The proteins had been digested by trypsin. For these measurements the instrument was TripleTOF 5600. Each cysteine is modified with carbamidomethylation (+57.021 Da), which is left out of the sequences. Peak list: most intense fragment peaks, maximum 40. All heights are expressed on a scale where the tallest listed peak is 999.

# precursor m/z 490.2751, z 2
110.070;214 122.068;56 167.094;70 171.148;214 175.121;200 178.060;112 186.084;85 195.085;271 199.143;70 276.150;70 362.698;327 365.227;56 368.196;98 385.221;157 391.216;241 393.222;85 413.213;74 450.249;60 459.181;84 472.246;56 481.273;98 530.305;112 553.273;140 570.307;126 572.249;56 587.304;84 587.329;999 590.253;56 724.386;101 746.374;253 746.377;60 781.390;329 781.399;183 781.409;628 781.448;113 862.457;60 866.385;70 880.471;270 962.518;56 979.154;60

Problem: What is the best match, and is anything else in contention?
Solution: VVGHGQNIR
Assignment confidence: 0.99

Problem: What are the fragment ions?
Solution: 175.121 [y1+ +R], 530.305 [y4+ +QNI], 587.329 [y5+ +G], 724.386 [y6+ +H], 362.698 [y6++], 781.409 [y7+ +G], 880.471 [y8+ +V], 199.143 [b2+ +VV], 393.222 [b4+ +GH], 450.249 [b5+ +G], 385.221 [y3-NH3+], 570.307 [y5-NH3+], 171.148 [a2+], 365.227 [a4+], 481.273 [p-H2O++], 413.213 [int(GQNI)], 110.070 [imm H]

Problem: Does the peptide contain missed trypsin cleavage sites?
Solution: Missed sites: 0.

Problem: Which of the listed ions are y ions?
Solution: y1, y4, y5, y6, y7 and y8.